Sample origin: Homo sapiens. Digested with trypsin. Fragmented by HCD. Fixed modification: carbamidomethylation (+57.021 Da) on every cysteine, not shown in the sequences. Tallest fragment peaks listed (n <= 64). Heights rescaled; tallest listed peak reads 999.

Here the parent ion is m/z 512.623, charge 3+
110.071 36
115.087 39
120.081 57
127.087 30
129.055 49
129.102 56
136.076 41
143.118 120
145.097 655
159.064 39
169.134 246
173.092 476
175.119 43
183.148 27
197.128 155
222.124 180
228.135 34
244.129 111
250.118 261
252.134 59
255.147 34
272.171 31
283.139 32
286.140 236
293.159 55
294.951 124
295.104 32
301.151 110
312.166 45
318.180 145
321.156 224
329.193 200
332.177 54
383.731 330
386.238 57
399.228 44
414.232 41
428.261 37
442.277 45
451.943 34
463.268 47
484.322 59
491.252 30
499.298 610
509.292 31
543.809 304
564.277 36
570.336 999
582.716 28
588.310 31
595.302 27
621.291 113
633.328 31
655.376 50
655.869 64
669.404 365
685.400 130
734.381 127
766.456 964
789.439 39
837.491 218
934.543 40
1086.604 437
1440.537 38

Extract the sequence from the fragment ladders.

For the precursor at m/z 512.623 in charge state 3+, the neutral mass is 1534.847 Da.

y series, C-terminal residue first, counted from water plus a proton (19.018):
y1 175.119: +156.101 = R
y2 272.171: +97.052 = P
y3 329.193: +57.022 = G
y4 442.277: +113.084 = L/I
y5 499.298: +57.021 = G
y6 570.336: +71.038 = A
y7 669.404: +99.068 = V
y8 766.456: +97.052 = P
y9 837.491: +71.035 = A
y10 934.543: +97.052 = P
Intact peptide (MH+) less the final y ion: 601.31 = an unresolved gap

b-ion series, N-terminus onward, starting at 1.007 (a proton):
b2 173.092: +172.085 = maybe A + T; order not shown
b3 244.129: +71.037 = A
b4 301.151: +57.022 = G
b5 414.232: +113.081 = L/I

Across the two ladders, b 414.232 to the complement of y 934.543: 188.09 = maybe S + T; order not shown

Reading, N- to C-terminus: (172.085 Da)AGL(188.09 Da)PAPVAGLGPR (unresolved stretches are given as masses). L is written for L/I.

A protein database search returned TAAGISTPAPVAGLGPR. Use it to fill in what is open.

Gap 172.085 -> TA (172.085)
Gap 188.09 -> ST (188.080)
Its calculated mass is 1534.847 Da, and the precursor gives 1534.847.

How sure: almost certain, 99%
Fragment annotation: 175.12 -> y1 | 272.17 -> y2 | 329.19 -> y3 | 442.28 -> y4 | 499.30 -> y5 | 570.34 -> y6 | 669.40 -> y7 | 766.46 -> y8 | 383.73 -> y8²⁺ | 837.49 -> y9 | 934.54 -> y10 | 173.09 -> b2 | 244.13 -> b3 | 301.15 -> b4 | 414.23 -> b5 | 255.15 -> y2-NH3 | 312.17 -> y3-NH3 | 509.29 -> y11-H2O²⁺ | 283.14 -> b4-H2O | 145.10 -> a2 | 386.24 -> a5 | 169.13 -> PV-CO internal | 197.13 -> PV internal | 228.14 -> VAG internal | 286.14 -> STP internal